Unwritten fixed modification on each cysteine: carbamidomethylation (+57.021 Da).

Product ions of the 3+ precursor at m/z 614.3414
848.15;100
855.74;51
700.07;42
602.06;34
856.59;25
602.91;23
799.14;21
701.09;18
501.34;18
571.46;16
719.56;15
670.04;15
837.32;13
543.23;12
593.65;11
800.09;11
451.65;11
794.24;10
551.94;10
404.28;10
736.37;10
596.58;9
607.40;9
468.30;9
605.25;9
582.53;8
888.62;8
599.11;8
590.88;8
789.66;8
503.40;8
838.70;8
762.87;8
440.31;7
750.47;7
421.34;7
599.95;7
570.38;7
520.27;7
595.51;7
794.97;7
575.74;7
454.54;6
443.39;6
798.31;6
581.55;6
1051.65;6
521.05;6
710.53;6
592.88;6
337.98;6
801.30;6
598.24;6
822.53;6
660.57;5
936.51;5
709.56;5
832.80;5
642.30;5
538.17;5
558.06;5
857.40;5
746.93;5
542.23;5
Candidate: RGDVVDPTLSGQLVSAVK
Estimated confidence: 99%
Molecular formula: C79H137N23O27
Calculated monoisotopic mass: 1840.0054 Da
Share of listed intensity explained: 28%
Source protein: Uncharacterized protein (Tb07.29K4.740, Q57VQ9)
Location: 214-231
Order not fixed by the main ion series: R1-D6, S10-L13, A16-V17
Labelled peaks:
- y4, 404.28
- y5 +V, 503.40
- y9, 888.62
- y10^2 +L, 501.34
- y11^2 +T, 551.94
- b6, 642.30
- b13^2, 670.04
- b14^2 +V, 719.56
- b15^2 +S, 762.87
- b17^2 +AV, 848.15
- b9-H2O^2, 468.30
- b16-H2O^2, 789.66

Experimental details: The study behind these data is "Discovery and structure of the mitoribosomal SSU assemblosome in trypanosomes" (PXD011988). The sample was taken from Trypanosoma brucei brucei TREU927. Recorded for this sample: strain: TREU927; material: affinity-purified mitoribosomal small subunit assembly intermediate. Digestion enzyme: trypsin. Mass spectrometer used: LTQ Orbitrap Elite. Fragment m/z values are accurate only to about 0.5.